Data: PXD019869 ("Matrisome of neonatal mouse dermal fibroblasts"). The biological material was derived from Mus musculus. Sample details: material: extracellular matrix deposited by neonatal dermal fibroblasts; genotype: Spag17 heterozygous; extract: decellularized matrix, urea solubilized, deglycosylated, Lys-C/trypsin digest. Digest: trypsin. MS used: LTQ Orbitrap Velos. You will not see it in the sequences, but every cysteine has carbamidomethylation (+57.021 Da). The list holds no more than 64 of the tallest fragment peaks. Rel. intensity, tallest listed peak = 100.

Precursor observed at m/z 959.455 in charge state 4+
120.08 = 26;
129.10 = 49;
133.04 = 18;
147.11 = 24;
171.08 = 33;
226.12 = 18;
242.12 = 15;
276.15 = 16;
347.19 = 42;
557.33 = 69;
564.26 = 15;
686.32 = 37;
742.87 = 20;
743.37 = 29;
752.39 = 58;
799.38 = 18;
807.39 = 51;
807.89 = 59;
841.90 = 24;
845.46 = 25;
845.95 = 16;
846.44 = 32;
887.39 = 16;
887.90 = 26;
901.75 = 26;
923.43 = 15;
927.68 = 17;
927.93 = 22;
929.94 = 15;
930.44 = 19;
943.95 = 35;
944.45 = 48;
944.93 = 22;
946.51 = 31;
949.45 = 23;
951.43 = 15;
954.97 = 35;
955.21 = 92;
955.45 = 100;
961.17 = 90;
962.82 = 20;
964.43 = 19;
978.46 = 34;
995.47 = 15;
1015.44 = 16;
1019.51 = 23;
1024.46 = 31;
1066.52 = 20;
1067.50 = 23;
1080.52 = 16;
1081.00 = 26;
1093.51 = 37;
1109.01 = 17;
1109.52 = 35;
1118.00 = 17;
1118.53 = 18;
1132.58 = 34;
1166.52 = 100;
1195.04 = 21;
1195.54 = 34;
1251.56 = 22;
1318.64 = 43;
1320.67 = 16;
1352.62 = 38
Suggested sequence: WRRPHETGGYMLECLCLGN(+0.98)GKGEWTCKPIAEK
Probability: 95%
Explained intensity: 55%; Bond coverage: 16 of 31; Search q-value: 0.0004; From protein: Fibronectin (Fn1, P11276); Organism: Mus musculus; Measured neutral mass: 3833.791 Da
Peak assignments: 129.10 y1-18, 133.04 imm C(cam), 147.11 y1, 276.15 y2, 347.19 y3, 557.33 y5, 686.32 b11^2, 742.87 b12^2, 743.37 y13-18^2, 752.39 y13^2, 807.39 b13^2, 807.89 b13^2 M+1, 845.46 y7, 901.75 b23^3, 943.95 b15^2, 944.45 b15^2 M+1, 946.51 y8, 954.97 p-18^4, 955.21 p-17^4, 1015.44 b16-17^2, 1080.52 b17^2, 1093.51 b27^3, 1109.01 b18^2, 1109.52 b18^2 M+1, 1132.58 y9, 1166.52 b19^2, 1195.04 b20^2, 1195.54 b20^2 M+1, 1318.64 y11